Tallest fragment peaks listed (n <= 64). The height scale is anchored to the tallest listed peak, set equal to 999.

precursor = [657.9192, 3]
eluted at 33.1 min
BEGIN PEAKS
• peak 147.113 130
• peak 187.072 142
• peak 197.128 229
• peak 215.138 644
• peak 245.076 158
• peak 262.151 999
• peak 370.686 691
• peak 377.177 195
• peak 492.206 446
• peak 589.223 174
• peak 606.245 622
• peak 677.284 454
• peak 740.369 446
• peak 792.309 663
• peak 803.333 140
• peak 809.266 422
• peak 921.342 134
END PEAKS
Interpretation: ELPHDDNDDEDANDDSR (90%)
Modified residues: none
Matched intensity: 71%
Cleavages seen: 7 of 16
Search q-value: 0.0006
Protein: Low affinity vacuolar monovalent cation/H(+) antiporter (VNX1, P42839)
Taxon: Saccharomyces cerevisiae
Marked peaks:
internal DA 187.07
a(2)+ 215.14
internal DE 245.08
y(2)+ 262.15
y(3)+ 377.18
y(4)+ 492.21
y(5)-NH3+ 589.22
y(5)+ 606.25
y(6)+ 677.28
y(7)+ 792.31
b(7)-H2O+ 803.33
y(8)+ 921.34

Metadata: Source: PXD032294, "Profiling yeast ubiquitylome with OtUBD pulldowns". The analysed material came from Saccharomyces cerevisiae. Conditions of this sample: material: whole cell lysate, affinity pulldown eluate; medium: YPD; time: mid-exponential phase. For digestion, trypsin was used. Source instrument: Q Exactive.